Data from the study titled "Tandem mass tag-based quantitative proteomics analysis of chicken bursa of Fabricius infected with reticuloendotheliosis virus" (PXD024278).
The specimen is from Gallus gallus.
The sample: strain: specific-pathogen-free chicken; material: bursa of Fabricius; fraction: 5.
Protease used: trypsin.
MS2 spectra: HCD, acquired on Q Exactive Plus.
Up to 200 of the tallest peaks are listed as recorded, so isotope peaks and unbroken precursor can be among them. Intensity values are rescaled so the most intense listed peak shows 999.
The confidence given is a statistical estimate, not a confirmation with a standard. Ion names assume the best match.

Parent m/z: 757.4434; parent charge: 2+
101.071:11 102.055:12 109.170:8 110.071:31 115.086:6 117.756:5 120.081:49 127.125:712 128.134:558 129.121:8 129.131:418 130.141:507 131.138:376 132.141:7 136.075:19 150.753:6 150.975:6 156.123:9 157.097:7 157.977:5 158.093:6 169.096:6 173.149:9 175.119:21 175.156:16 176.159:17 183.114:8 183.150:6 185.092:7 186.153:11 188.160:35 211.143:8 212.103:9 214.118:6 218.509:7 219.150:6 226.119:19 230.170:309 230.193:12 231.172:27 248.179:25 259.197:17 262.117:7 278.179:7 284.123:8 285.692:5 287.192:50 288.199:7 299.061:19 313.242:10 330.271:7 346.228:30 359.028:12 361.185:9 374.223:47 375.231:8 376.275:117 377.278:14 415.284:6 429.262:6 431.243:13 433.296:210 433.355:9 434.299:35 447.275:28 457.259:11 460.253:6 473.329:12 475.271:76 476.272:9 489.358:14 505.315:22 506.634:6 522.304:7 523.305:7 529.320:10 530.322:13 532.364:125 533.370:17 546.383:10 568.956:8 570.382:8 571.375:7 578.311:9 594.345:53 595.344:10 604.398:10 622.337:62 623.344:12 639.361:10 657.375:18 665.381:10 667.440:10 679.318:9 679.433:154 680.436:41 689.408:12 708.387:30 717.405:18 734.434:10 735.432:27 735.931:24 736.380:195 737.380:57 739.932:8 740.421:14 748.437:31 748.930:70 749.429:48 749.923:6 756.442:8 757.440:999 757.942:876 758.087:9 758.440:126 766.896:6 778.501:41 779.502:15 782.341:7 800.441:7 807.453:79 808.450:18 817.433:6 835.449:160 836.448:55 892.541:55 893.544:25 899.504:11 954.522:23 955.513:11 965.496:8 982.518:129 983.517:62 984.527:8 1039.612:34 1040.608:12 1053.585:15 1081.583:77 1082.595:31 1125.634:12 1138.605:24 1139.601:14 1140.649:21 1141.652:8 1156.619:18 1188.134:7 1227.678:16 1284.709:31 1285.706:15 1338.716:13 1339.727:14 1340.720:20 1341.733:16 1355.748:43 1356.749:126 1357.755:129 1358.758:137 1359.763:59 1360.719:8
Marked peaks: 757.440 is parent²⁺, 757.942 is parent²⁺ 13C, 127.125 is reporter ion, 128.134 is reporter ion, 130.141 is reporter ion, 129.131 is reporter ion, 131.138 is reporter ion, 230.170 is tag ion, 433.296 is y(2), 736.380 is b(5), 835.449 is b(6), 679.433 is y(4), 982.518 is b(7), 758.440 is parent²⁺ 13C2, 532.364 is y(3), 376.275 is y(1), 807.453 is a(6), 1081.583 is b(8), 475.271 is b(3), 748.930 is parent-NH3²⁺, 983.517 is b(7) 13C, 622.337 is b(4), 737.380 is b(5) 13C, 836.448 is b(6) 13C, 892.541 is y(6), 594.345 is a(4), 287.192 is b(1), 120.081 is Imm-F, 749.429 is parent-NH3²⁺ 13C, 374.223 is b(2), 680.436 is y(4) 13C, 778.501 is y(5), 434.299 is y(2) 13C, 1039.612 is y(7), 748.437 is parent-H2O²⁺, 1082.595 is b(8) 13C, 708.387 is a(5), 346.228 is a(2), 447.275 is a(3), 231.172 is tag ion 13C, 893.544 is y(6) 13C, 1138.605 is b(9), 954.522 is a(7), 1140.649 is y(8), 808.450 is a(6) 13C, 259.197 is a(1), 533.370 is y(3) 13C, 779.502 is y(5) 13C, 1053.585 is a(8), 377.278 is y(1) 13C, 1139.601 is b(9) 13C, 1040.608 is y(7) 13C, 623.344 is b(4) 13C, 457.259 is b(3)-H2O, 595.344 is a(4) 13C, 476.272 is b(3) 13C, 361.185 is int. FNV, 1141.652 is y(8) 13C, 965.496 is b(7)-NH3, 984.527 is b(7) 13C2, 157.097 is int. VG, 262.117 is int. FN, 132.141 is reporter ion 13C, 415.284 is y(2)-H2O, 817.433 is b(6)-H2O, 214.118 is int. NV, 460.253 is int. NVFV
First choice: [TMT6plex]-GSTFNVFVGK[TMT6plex], probability 99%
Modified residues: a TMT 6/10/11-plex tag on the N-terminus and a TMT 6/10/11-plex tag on K10
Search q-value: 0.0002
Measured neutral mass: 1512.872 Da